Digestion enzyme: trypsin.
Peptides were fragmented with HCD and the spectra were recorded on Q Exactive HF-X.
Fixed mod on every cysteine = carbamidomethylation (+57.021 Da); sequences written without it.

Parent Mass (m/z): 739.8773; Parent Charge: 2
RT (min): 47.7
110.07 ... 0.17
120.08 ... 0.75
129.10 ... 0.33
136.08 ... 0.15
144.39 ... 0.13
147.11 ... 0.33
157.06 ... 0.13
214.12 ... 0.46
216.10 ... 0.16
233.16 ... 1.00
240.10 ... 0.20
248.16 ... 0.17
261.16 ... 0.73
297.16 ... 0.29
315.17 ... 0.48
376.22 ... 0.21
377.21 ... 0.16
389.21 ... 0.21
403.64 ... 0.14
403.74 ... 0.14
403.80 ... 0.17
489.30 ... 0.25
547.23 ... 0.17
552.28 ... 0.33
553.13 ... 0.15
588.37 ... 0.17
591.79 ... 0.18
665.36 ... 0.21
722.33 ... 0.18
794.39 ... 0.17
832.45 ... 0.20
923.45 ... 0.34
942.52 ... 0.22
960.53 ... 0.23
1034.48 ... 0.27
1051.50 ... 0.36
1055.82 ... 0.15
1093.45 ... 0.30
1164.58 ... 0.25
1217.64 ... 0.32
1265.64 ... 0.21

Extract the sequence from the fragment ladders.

Precursor m/z 739.8773, charge 2+, neutral mass 1477.740 Da.

y-ion ladder, read starting at the C-terminus, from H2O plus a proton (19.018):
y1 147.11: +128.09 = K
y2 261.16: +114.05 = N
y3 389.21: +128.05 = Q
y4 552.28: +163.07 = Y
y5 665.36: +113.08 = L/I
y6 794.39: +129.03 = E
y7 923.45: +129.06 = E
y8 1051.50: +128.05 = Q
y9 1164.58: +113.08 = L/I
y10 1265.64: +101.06 = T
Final y -> MH+: 213.11 = a gap that could be G + R, or N + V

b series read N-terminus first; origin at a proton (1.007):
b2 214.12: +213.11 = a gap that could be G + R, or N + V
b3 315.17: +101.05 = T

Putting the steps together: [213.11]TLQEELYQNK. This is not a full sequence. L is written for L/I.

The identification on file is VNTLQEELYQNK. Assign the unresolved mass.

213.11 = VN (calculated 213.111)
The whole peptide comes to 1477.741 Da, against 1477.740 measured.

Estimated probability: 0.99
Peak identities:
  261.16 y2
  315.17 b3
  214.12 b2
  1051.50 y8
  923.45 y7
  129.10 y1-H2O
  147.11 y1
  552.28 y4
  297.16 b3-H2O
  1034.48 y8-NH3
  1164.58 y9
  389.21 y3
  1265.64 y10
  665.36 y5
  794.39 y6
  216.10 int. NT
  136.08 Imm-Y